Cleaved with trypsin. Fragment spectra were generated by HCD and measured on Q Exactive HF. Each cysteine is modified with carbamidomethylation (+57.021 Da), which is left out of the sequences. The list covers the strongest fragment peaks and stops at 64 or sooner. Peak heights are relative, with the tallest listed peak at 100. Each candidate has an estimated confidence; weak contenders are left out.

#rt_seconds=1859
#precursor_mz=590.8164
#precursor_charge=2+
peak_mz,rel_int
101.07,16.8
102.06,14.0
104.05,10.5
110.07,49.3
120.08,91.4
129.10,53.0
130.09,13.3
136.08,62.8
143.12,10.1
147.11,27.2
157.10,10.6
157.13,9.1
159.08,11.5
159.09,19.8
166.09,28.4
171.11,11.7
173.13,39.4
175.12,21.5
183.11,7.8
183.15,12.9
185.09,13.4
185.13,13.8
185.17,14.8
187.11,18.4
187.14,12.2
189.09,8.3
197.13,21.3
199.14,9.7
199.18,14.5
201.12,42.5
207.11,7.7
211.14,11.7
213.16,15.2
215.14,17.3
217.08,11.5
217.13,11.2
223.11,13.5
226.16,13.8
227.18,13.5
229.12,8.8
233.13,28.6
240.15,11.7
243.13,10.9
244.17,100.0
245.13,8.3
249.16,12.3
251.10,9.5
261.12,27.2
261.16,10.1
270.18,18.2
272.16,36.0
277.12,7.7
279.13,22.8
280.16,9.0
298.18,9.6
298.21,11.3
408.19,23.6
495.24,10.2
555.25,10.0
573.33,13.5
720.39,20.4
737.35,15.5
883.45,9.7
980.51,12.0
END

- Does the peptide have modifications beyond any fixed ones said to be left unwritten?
  Nope.

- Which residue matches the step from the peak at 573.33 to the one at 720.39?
  The separation is 147.06, consistent with phenylalanine (F) at residue mass 147.07.

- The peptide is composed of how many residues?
  The peptide has 10 residues.

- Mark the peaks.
  244.17 y2, 120.08 immonium F, 136.08 immonium Y, 129.10 y1-18, 201.12 b2, 173.13 a2, 147.11 y1, 408.19 internal PYF, 720.39 y6, 270.18 a3, 737.35 internal PYFITD, 226.16 y2-18, 573.33 y5, 130.09 y1-17, 980.51 y8, 883.45 y7, 298.18 b3, 280.16 b3-18, 183.11 b2-18

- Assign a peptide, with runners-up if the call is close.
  {"ISPYFITDPK": "99%"}

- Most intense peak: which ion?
  m/z 244.17 corresponds to y2, i.e. the last 2 residues (PK), charge 1+.

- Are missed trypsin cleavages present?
  Missed sites: 0.

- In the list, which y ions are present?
  y1, y2, y5, y6, y7 and y8.

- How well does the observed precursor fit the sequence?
  The calculated m/z equals 590.8161; accordingly, the error equals +0.6 ppm.